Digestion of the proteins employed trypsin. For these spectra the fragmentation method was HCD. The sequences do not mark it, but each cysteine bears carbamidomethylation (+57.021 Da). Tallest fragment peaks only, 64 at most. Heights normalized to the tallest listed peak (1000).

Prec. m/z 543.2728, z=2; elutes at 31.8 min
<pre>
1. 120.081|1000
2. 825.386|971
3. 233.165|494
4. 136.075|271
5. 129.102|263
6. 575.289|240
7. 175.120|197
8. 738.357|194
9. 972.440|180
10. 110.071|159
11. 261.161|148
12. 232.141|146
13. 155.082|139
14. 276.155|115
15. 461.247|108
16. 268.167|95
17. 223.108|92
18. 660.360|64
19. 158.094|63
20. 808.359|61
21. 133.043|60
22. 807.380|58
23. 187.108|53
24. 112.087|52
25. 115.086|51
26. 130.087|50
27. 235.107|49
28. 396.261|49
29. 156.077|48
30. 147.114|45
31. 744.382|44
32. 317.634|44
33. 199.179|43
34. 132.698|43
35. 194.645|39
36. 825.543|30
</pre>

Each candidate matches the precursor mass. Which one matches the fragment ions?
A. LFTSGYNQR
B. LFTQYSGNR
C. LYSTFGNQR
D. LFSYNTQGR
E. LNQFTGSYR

LFSYNTQGR (D). Match counts for b and y ions: 4 for A, 4 for B, 2 for C, 8 for D and 2 for E.

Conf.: 99%
Peak labels: 175.120: y1; 232.141: y2; 461.247: y4; 575.289: y5; 738.357: y6; 825.386: y7; 972.440: y8; 261.161: b2; 158.094: y1-NH3; 807.380: y7-H2O; 808.359: y7-NH3; 233.165: a2; 235.107: int(FS); 112.087: R-NH3 immonium; 120.081: F immonium; 136.075: Y immonium